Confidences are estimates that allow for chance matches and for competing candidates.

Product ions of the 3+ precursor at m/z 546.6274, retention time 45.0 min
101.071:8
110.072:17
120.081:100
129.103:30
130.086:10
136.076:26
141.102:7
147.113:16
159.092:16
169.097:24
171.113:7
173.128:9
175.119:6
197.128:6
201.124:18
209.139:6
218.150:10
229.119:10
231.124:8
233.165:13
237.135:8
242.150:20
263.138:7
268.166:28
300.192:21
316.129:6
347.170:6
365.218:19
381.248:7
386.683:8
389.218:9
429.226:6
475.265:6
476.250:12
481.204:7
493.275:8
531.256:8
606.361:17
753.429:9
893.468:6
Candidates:
1) YKHVEDLFLQFAK: confident, 99%
Modifications: none
Chemical formula: C79H116N18O20
Calculated mass: 1636.8613 Da
Cleavages seen: 8 of 12
Observed mass: 1636.860 Da
Residues whose order the peaks leave open: Y1-H3, V4-D6
Identified fragments:
101.071:8 (imm. Q)
110.072:17 (imm. H)
120.081:100 (imm. F)
129.103:30 (y1-18)
130.086:10 (y1-17)
136.076:26 (imm. Y)
141.102:7 (?)
147.113:16 (y1)
159.092:16 (?)
169.097:24 (?)
171.113:7 (?)
173.128:9 (?)
175.119:6 (?)
197.128:6 (?)
201.124:18 (y2-17)
209.139:6 (internal HV-28)
218.150:10 (y2)
229.119:10 (internal VE)
231.124:8 (?)
233.165:13 (?)
237.135:8 (internal HV)
242.150:20 (internal LQ)
263.138:7 (?)
268.166:28 (?)
300.192:21 (?)
316.129:6 (?)
347.170:6 (internal QFA)
365.218:19 (y3)
381.248:7 (?)
386.683:8 (b6(2+))
389.218:9 (internal FLQ)
429.226:6 (b3)
475.265:6 (y4-18)
476.250:12 (y4-17)
481.204:7 (internal HVED)
493.275:8 (y4)
531.256:8 (?)
606.361:17 (y5)
753.429:9 (y6)
893.468:6 (?)

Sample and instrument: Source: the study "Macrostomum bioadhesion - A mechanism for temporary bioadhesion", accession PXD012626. Organism: Macrostomum lignano. The sample: strain: DV1. Proteins were subjected to digestion with trypsin. Instrument: Q Exactive (fragmentation by HCD).